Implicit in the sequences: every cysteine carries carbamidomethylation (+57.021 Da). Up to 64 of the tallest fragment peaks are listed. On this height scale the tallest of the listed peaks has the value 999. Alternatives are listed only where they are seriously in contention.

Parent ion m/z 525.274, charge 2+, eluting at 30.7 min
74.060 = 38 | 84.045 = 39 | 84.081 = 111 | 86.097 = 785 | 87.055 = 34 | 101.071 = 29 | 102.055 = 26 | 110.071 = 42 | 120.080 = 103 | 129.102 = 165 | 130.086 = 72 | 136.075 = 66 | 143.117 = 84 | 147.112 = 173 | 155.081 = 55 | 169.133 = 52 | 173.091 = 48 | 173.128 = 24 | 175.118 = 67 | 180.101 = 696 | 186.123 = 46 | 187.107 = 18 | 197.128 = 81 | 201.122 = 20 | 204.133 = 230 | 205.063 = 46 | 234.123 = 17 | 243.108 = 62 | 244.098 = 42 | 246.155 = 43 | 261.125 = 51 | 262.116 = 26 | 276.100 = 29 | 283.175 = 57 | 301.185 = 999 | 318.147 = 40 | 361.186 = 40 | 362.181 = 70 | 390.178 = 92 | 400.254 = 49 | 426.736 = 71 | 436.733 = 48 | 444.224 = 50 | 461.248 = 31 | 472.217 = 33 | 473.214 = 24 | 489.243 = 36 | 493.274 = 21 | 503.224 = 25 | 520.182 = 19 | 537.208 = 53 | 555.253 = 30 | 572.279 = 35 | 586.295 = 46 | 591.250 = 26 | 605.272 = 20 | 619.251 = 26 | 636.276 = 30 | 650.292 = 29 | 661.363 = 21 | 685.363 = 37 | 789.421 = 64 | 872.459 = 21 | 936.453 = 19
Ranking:
1. IM[Oxidation]GANFVPGK - high
Formula: C47H76N12O13S
Intensity explained: 66%
Taxon: Phaeodactylum tricornutum
Measured neutral mass: 1048.533 Da
Fragment matches:
  301.185 y3
  86.097 immonium L/I
  204.133 y2
  147.112 y1
  129.102 y1-H2O
  84.081 immonium K-NH3
  120.080 immonium F
  390.178 internal GANF
  197.128 b2-CH4SO
  130.086 y1-NH3
  789.421 y8
  243.108 internal GAN
  283.175 y3-H2O
  155.081 internal PG
  261.125 b2
  400.254 y4
  186.123 y2-H2O
  586.295 b6-CH4SO
  205.063 internal M[Oxidation]G
  361.186 internal NFV
  318.147 b3
  685.363 b7-CH4SO
  87.055 immonium N
  276.100 internal M[Oxidation]GA
  650.292 b6
  262.116 internal NF
  503.224 b5
  661.363 y6
  493.274 parent-CH4SO^2+
  872.459 y9-CH4SO
  936.453 y9
  187.107 y2-NH3
  234.123 internal NF-CO

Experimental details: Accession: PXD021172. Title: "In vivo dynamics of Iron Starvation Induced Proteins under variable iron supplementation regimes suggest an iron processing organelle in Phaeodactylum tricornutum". Species sampled: Phaeodactylum tricornutum. The sample: material: cells. Proteins were subjected to digestion with trypsin. Instrument | Q Exactive Plus.